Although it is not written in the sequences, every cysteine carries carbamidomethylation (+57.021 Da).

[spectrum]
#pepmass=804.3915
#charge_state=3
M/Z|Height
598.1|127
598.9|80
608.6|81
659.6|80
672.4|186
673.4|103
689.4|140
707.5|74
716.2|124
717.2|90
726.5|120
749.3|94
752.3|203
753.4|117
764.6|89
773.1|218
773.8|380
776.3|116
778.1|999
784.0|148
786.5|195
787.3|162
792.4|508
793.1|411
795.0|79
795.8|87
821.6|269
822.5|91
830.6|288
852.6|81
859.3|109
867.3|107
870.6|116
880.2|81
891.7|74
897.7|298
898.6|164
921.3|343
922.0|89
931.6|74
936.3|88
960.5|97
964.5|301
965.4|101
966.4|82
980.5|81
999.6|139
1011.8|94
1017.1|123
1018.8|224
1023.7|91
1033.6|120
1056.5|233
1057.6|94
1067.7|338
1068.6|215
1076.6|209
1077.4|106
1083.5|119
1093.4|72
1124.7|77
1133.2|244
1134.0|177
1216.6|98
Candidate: MQTYEVDLNTCGPMVLDALIK (prob. 99%)
Chemical formula: C104H171N25O34S3 | Monoisotopic mass: 2410.1582 Da | Mass error: -2.3 ppm | Intensity explained: 25% | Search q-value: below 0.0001 | Residues whose order the peaks leave open: M1-E5, P13-V15, L16-I20
Ion assignments:
m/z 1067.7: b19-H2O^2 or y19-H2O^2
m/z 830.6: y15^2
m/z 1133.2: b20^2
m/z 1056.5: y10
m/z 773.1: y14^2
m/z 752.3: b6
m/z 672.4: y6
m/z 999.6: y9
m/z 753.4: b6+i
m/z 870.6: b15^2
m/z 867.3: b7
m/z 673.4: y6+i
m/z 1216.6: y11
m/z 1057.6: y10+i
m/z 880.2: y16^2
m/z 980.5: b8
m/z 659.6: y12^2

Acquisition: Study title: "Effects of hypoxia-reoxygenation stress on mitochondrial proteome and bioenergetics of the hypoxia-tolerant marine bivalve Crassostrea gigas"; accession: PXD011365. Sample: Magallana gigas. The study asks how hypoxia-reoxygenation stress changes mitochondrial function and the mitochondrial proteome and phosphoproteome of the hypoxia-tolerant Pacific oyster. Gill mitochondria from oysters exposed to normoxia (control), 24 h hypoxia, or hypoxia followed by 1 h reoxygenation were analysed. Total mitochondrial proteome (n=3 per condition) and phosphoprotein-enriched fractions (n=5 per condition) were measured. Conditions of this sample: material: gill mitochondria; extract: phosphoprotein-enriched mitochondrial proteins. Protease used: trypsin. Fragment tolerance: 0.5 m/z.